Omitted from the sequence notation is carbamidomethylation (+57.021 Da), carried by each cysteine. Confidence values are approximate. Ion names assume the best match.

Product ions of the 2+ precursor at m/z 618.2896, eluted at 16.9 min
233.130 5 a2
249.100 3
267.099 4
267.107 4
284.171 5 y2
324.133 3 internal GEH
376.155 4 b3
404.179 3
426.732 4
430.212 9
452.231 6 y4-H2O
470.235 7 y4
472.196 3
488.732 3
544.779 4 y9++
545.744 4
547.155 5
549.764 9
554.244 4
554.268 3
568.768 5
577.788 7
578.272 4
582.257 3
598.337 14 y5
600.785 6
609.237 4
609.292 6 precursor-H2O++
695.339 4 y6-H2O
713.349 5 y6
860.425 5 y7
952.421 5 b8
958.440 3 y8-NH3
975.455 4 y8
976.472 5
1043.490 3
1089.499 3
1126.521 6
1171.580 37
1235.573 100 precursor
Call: M[+15.9949]LDFDKGEHK
How sure: firm, 99%
Runners-up: n/a
Modified residues: oxidation on M1; Formula: C53H82N14O18S; Precursor mass error: -0.5 ppm; Bond coverage: 7 of 9; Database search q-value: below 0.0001; Species: Caulobacter vibrioides

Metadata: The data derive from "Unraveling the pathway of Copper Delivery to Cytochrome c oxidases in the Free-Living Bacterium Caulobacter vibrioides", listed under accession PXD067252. The origin of the sample is Caulobacter vibrioides NA1000. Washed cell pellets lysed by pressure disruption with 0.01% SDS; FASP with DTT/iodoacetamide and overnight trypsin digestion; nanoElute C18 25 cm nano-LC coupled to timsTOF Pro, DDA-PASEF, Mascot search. The protein sample was treated with trypsin for digestion. Spectra were acquired on timsTOF Pro.